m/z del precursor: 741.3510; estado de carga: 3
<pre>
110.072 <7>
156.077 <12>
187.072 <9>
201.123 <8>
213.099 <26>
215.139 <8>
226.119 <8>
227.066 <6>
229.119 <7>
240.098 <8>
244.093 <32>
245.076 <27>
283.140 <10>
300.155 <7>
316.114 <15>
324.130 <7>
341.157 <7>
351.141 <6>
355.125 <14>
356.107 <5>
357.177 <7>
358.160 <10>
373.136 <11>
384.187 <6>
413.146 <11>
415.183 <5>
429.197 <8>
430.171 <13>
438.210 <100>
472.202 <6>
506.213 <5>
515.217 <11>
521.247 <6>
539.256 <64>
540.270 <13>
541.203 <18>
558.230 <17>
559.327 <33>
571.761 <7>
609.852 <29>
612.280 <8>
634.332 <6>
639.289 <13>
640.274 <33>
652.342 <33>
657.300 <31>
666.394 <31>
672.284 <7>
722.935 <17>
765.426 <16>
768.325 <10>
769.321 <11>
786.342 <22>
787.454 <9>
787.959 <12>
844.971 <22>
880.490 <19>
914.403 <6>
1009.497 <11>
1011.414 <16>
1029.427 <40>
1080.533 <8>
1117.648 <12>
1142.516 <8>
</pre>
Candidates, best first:
1. QWDQVEQDLADELITPQGH [secure, 98%]
Elemental formula: C96H144N26O35; Monoisotopic mass: 2221.0287 Da; Precursor mass error: +1.1 ppm; Explained intensity: 75%; Source protein: N-acetylglucosamine-1-phosphotransferase subunit gamma (GNPTG, Q9UJJ9); Position in protein: 187-205
Peak identities: 156.077 (y1); 213.099 (y2); 341.157 (y3); 438.210 (y4); 539.256 (y5); 652.342 (y6); 765.426 (y7); 1009.497 (y9); 1080.533 (y10); 430.171 (b3); 558.230 (b4); 657.300 (b5); 786.342 (b6); 914.403 (b7); 1029.427 (b8); 1142.516 (b9); 324.130 (y3-NH3); 521.247 (y5-H2O); 634.332 (y6-H2O); 413.146 (b3-NH3); 541.203 (b4-NH3); 639.289 (b5-H2O); 640.274 (b5-NH3); 768.325 (b6-H2O); 769.321 (b6-NH3); 1011.414 (b8-H2O); 187.072 (AD internal); 201.123 (VE-CO internal); 215.139 (IT internal); 226.119 (PQ internal); 227.066 (DE-H2O internal); 229.119 (VE internal); 244.093 (DQ internal); 245.076 (DE internal); 283.140 (PQG internal); 300.155 (DLA internal); 316.114 (ADE internal); 355.125 (EQD-H2O internal); 357.177 (QVE internal); 358.160 (DEL internal); 373.136 (EQD internal); 384.187 (TPQG internal); 415.183 (DLAD internal); 429.197 (LADE internal); 472.202 (DQVE internal); 110.072 (imm H)

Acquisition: Sample species: Homo sapiens. Dissociation method: HCD.